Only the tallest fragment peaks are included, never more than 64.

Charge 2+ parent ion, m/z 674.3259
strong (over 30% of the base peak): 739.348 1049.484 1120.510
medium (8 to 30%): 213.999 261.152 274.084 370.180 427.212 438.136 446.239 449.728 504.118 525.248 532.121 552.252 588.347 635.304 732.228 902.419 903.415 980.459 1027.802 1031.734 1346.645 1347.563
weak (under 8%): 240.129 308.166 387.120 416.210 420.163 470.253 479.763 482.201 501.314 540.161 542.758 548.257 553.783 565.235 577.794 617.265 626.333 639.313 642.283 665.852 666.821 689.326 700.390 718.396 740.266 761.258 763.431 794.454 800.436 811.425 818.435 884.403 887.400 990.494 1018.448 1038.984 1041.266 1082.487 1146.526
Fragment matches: 642.283 [y5], 739.348 [y6], 370.180 [y6 2+], 902.419 [y7], 1049.484 [y8], 525.248 [y8 2+], 1120.510 [y9], 446.239 [b4], 884.403 [y7-H2O], 552.252 [y9-NH3 2+], 689.326 [b6-NH3], 565.235 [int PSNHE]
Match: NIAFYPSNHER (99%)
Modified residues: none; Molecular formula: C60H86N18O18; Theoretical neutral mass: 1346.6367 Da; Error: +0.4 ppm; Explained intensity: 37%; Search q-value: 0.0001; From protein: Solute carrier family 12 member 4 (SLC12A4, Q9UP95); Taxon: Homo sapiens; Residues the ladder does not order: N1-I2, S7-R11

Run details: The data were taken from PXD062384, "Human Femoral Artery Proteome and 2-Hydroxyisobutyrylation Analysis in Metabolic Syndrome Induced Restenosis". Sample source (organism): Homo sapiens. Tissue ground in liquid nitrogen, lysed in Triton X-100 buffer with protease inhibitors, acetone precipitated, trypsin digested, reduced and alkylated, desalted on Strata X SPE; Khib peptide enrichment for the modification analysis; timsTOF Pro LC-MS/MS. The protease here was trypsin. Instrument of acquisition: timsTOF Pro. Processing: isotope clusters collapsed and converted to charge 1; other peaks left as measured.